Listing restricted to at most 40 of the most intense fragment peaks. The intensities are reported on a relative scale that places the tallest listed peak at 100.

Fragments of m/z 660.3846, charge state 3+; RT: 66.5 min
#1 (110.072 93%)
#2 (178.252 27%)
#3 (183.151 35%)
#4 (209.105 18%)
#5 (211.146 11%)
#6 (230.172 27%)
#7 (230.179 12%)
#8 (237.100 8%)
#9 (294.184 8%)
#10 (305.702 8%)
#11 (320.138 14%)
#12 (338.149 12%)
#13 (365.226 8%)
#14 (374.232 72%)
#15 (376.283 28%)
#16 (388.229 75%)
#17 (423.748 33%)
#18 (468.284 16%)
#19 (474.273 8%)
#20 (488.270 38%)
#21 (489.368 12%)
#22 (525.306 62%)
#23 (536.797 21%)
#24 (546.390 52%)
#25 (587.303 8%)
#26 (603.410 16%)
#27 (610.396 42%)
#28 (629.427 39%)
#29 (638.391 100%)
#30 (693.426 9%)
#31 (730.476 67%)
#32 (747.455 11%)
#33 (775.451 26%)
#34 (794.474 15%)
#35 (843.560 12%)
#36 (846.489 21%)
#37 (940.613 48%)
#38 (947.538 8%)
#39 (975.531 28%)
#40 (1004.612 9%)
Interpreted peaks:
ion	m/z
y(1)	376.283
y(2)	489.368
y(3)	546.390
y(4)	693.426
y(5)	794.474
y(7)	1004.612
b(2)	468.284
b(3)	525.306
b(4)	638.391
b(5)	775.451
b(5)^2	388.229
b(6)	846.489
b(6)^2	423.748
b(7)	975.531
b(7)^2	488.270
b(8)^2	536.797
y(4)-CH4SO	629.427
y(5)-CH4SO	730.476
y(6)-CH4SO	843.560
y(7)-CH4SO	940.613
a(4)	610.396
a(5)	747.455
a(7)	947.538
int PI-CO	183.151
int HA	209.105
int PI	211.146
int HAE-H2O	320.138
int HAE	338.149
H immonium	110.072
whole tag	230.172
Peptide: [+229.1629]-THGIHAEPITM[+15.9949]GLK[+229.1629]
Reliability: high
Calculated mass: 1978.1076 Da
Explained intensity: 85%
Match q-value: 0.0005
Protein: Adenylosuccinate lyase (Dhaf_1473, B8FP00)
Residues: 140-153
Species: Desulfitobacterium hafniense
Observed mass: 1978.132 Da
Order not shown by the fragments: T1-H2

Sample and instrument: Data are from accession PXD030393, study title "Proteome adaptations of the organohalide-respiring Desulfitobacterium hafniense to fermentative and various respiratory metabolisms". The material is from Desulfitobacterium hafniense DCB-2. Desulfitobacterium hafniense strain DCB-2 was grown in six conditions (pyruvate fermentation and five respiratory combinations of electron donors: pyruvate, lactate, H2; and acceptors: fumarate, the organohalide 3-chloro-4-hydroxyphenylacetate) to identify proteins linked to each energy metabolism. Triplicate cultures (18 samples) were split over two TMT10plex sets with a pooled bridge channel, each set fractionated into 12 OFF-Gel fractions. Experimental condition: strain: DCB-2; material: cells; extract: OFF-Gel peptide fraction; fraction: 09. The digestion used trypsin. Instrument used: Orbitrap Fusion Lumos. Fragmentation used: HCD.